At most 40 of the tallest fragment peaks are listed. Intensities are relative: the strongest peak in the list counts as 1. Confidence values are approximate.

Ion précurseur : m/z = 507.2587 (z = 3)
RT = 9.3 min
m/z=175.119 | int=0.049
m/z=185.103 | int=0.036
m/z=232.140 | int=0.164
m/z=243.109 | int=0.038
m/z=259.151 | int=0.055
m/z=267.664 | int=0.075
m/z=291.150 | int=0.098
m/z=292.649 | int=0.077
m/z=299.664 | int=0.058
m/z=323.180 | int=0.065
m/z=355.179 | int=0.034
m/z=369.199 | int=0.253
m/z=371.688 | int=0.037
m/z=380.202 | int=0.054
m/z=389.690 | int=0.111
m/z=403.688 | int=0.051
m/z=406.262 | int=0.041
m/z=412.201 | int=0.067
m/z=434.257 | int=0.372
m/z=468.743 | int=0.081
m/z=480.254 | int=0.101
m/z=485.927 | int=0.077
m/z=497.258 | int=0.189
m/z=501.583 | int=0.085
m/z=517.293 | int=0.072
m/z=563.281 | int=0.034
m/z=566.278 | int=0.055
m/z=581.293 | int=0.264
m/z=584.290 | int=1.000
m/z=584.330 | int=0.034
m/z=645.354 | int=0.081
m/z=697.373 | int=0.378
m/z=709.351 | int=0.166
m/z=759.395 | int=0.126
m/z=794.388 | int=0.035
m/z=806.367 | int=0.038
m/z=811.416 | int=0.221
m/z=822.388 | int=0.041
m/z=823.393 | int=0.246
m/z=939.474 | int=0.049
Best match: [TMTpro]-EM[Oxidation]QNLSQHGR
Confidence: 0.99
Monoisotopic mass: 1518.7534 Da | Cleavages seen: 9 of 9 | Taxon: Mus musculus | Order taken from the database: none
Interpreted peaks: 175.119 [y1], 232.140 [y2], 369.199 [y3], 185.103 [y3²⁺], 497.258 [y4], 584.290 [y5], 292.649 [y5²⁺], 697.373 [y6], 811.416 [y7], 939.474 [y8], 434.257 [b1], 581.293 [b2], 709.351 [b3], 823.393 [b4], 566.278 [y5-H2O], 794.388 [y7-NH3], 517.293 [b2-CH4SO], 563.281 [b2-H2O], 645.354 [b3-CH4SO], 759.395 [b4-CH4SO], 806.367 [b4-NH3], 406.262 [a1], 485.927 [parent-CH4SO³⁺], 501.583 [parent-NH3³⁺], 243.109 [int QN]

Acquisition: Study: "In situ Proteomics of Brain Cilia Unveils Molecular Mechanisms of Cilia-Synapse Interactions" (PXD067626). The sample analysed here came from Mus musculus. Proteins were cut into peptides with trypsin. Ions fragmented via HCD.